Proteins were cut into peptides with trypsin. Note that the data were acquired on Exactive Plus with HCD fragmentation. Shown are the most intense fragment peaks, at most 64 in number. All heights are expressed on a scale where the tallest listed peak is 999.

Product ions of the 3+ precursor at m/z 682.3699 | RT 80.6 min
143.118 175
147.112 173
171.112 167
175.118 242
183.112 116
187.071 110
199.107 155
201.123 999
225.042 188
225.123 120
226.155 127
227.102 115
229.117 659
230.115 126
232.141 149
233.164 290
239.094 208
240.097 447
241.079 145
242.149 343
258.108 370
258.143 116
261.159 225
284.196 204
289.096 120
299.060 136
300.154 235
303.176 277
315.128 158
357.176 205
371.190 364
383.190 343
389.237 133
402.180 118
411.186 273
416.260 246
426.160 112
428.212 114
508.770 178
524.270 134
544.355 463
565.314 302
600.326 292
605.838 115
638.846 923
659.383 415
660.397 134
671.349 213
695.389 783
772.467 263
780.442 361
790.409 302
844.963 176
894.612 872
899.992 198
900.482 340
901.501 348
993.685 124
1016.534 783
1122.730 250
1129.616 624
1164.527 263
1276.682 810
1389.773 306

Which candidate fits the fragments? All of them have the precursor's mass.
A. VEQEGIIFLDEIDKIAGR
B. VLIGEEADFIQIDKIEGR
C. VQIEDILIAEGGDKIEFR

Chosen: A (VEQEGIIFLDEIDKIAGR). Compare the matched b and y ions: 20 for A, 2 for B and 1 for C.

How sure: confident
Annotation:
  143.118 int(GI-CO)
  171.112 int(GI)
  175.118 y1+
  187.071 int(EG)
  201.123 a2+
  229.117 b2+
  230.115 int(EQ-CO)
  232.141 y2+
  233.164 int(IF-CO)
  240.097 int(EQ-H2O)
  242.149 int(IAG)
  258.108 int(EQ)
  261.159 int(IF)
  284.196 int(GII)
  300.154 int(EGI)
  303.176 y3+
  315.128 int(QEG)
  357.176 b3+
  416.260 y4+
  428.212 int(QEGI)
  508.770 y9++
  544.355 y5+
  565.314 y10++
  638.846 y11++
  659.383 y6+
  695.389 y12++
  772.467 y7+
  780.442 y14++
  844.963 y15++
  899.992 y16-H2O++
  900.482 y16-NH3++
  901.501 y8+
  1016.534 y9+
  1129.616 y10+
  1276.682 y11+
  1389.773 y12+